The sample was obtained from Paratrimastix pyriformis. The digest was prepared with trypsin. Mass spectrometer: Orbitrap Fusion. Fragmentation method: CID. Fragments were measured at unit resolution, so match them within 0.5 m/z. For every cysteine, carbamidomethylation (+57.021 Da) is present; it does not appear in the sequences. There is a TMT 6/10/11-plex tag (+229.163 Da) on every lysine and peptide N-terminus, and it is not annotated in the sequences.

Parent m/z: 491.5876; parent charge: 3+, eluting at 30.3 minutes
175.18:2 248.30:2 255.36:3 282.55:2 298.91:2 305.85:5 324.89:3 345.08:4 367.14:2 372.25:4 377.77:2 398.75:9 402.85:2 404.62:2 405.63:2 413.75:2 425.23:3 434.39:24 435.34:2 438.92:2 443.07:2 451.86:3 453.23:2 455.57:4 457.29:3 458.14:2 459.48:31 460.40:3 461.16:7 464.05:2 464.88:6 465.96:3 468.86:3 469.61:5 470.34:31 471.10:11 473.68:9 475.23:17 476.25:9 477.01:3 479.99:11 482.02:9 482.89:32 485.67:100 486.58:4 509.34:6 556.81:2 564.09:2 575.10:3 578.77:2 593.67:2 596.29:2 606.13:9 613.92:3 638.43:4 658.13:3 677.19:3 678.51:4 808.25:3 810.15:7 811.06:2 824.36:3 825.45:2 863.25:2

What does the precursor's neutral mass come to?
1471.741 Da = 3 × (m/z − 1.00728).

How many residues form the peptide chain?
12 residues.

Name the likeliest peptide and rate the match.
1) AAHTGEAMQTAR, 0.99

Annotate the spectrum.
175.18: y1
372.25: b2
398.75: b6^2+
434.39: b7^2+
457.29: y4-H2O
473.68: y9-H2O^2+
475.23: y4
482.89: y9^2+
485.67: precursor-H2O^3+
509.34: b3
606.13: y5
677.19: y6
863.25: y8

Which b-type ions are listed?
b2, b3, b6 and b7.

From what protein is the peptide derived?
RING-type E3 ubiquitin transferase (PAPYR_648, A0ABQ8UYK4), residues 1138 to 1149.

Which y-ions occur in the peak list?
y1, y4, y5, y6, y8 and y9.

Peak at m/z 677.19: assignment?
The signal at m/z 677.19 is annotated y6: the last 6 residues (AMQTAR), charge 1+.